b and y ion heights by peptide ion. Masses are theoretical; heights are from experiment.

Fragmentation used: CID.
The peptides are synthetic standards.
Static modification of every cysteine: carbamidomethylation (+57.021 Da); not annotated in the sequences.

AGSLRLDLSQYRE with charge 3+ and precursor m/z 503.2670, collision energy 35
148.060 8 y1
216.098 8 b3
243.145 4 b5^2
298.145 8 y4^2
304.162 12 y2
341.661 28 y5^2
357.201 20 b7^2
398.203 16 y6^2
413.743 32 b8^2
455.717 24 y7^2
457.259 40 b9^2
467.225 80 y3
485.283 72 b5
512.259 20 y8^2
521.288 20 b10^2
590.309 28 y9^2
595.283 60 y4
598.367 16 b6
602.820 12 b11^2
646.852 24 y10^2
680.870 100 b12^2
682.315 68 y5
690.367 84 y11^2
713.394 20 b7
718.878 36 y12^2
795.400 8 y6
826.478 16 b8

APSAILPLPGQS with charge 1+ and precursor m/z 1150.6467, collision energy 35
388.183 31 y4
440.250 5 b5
501.267 1 y5
553.334 16 b6
598.320 89 y6
650.387 12 b7
711.404 34 y7
763.471 100 b8
824.488 3 y8
860.524 4 b9
895.525 1 y9
917.545 5 b10
982.557 6 y10
1045.604 57 b11
1079.609 2 y11

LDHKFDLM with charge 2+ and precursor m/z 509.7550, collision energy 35
150.058 3 y1
229.118 6 b2
263.142 9 y2
321.174 3 b5^2
366.177 6 b3
378.169 4 y3
378.687 6 b6^2
395.699 100 y6^2
435.229 58 b7^2
453.213 19 y7^2
494.272 5 b4
525.238 2 y4
641.341 9 b5
653.333 11 y5
756.367 13 b6
790.392 14 y6
869.452 21 b7
905.419 2 y7

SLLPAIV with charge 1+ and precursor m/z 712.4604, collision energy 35
231.170 2 y2
399.260 84 y4
411.260 2 b4
482.297 15 b5
512.344 9 y5
595.381 100 b6

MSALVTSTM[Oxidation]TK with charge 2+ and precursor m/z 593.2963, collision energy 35
219.080 3 b2
248.160 2 y2
290.117 13 b3
395.196 6 y3
403.201 15 b4
484.260 13 y9^2
496.244 12 y4
502.269 30 b5
527.776 3 y10^2
583.276 21 y5
603.317 4 b6
684.323 100 y6
690.349 4 b7
783.392 61 y7
791.397 3 b8
896.476 12 y8
938.432 2 b9
967.513 12 y9
1039.480 5 b10
1054.545 5 y10

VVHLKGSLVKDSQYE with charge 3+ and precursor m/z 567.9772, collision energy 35
199.144 2 b2
311.124 16 y2
317.705 1 b6^2
336.203 5 b3
417.763 5 b8^2
449.287 3 b4
467.298 8 b9^2
526.214 1 y4
531.345 5 b10^2
577.382 1 b5
588.859 4 b11^2
627.322 2 y11^2
632.375 2 b12^2
634.404 1 b6
641.241 4 y5
683.864 12 y12^2
696.404 34 b13^2
721.436 3 b7
752.394 52 y13^2
769.336 17 y6
777.936 100 b14^2
801.928 1 y14^2
834.520 2 b8
868.405 3 y7
933.588 9 b9

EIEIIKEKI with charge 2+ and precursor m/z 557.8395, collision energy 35
243.134 29 b2
259.171 3 y4^2
260.197 17 y2
315.713 4 y5^2
363.723 2 b6^2
372.177 44 b3
389.239 19 y3
428.245 13 b7^2
436.776 50 y7^2
485.261 33 b4
492.292 100 b8^2
493.318 52 y8^2
517.334 75 y4
598.345 14 b5
630.419 84 y5
726.440 4 b6
743.503 48 y6
855.482 21 b7
872.545 72 y7
983.577 21 b8
985.629 5 y8

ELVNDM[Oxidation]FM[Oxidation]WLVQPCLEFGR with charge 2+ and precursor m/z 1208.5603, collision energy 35
379.209 2 y3
508.251 3 y4
621.336 1 y5
781.366 2 y6
878.419 100 y7
1006.477 51 y8
1012.411 2 b8
1037.963 1 y16^2
1087.497 2 y17^2
1105.546 18 y9
1218.630 9 y10
1311.575 7 b10
1404.709 6 y11
1410.643 16 b11
1538.702 19 b12
1551.745 2 y12
1698.813 2 y13

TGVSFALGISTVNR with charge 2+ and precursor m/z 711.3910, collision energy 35
258.145 2 b3
289.162 7 y2
345.177 2 b4
388.230 7 y3
489.278 48 y4
492.245 4 b5
563.282 11 b6
576.310 82 y5
582.822 6 y11^2
632.356 4 y12^2
660.867 1 y13^2
676.366 26 b7
689.394 27 y6
733.388 7 b8
746.416 100 y7
846.472 40 b9
859.500 39 y8
930.537 29 y9
933.504 27 b10
1034.552 2 b11
1077.605 11 y10
1133.620 4 b12
1164.637 13 y11
1247.663 3 b13

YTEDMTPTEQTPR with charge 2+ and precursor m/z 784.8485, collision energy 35
265.118 1 b2
272.172 3 y2
373.219 4 y3
414.714 1 y7^2
501.278 5 y4
509.188 5 b4
630.321 3 y5
640.228 10 b5
652.793 5 y11^2
703.317 1 y12^2
731.368 2 y6
741.276 22 b6
828.421 100 y7
929.469 39 y8
1060.509 9 y9
1068.419 3 b9
1175.536 8 y10
1196.478 5 b10
1297.525 4 b11
1304.579 4 y11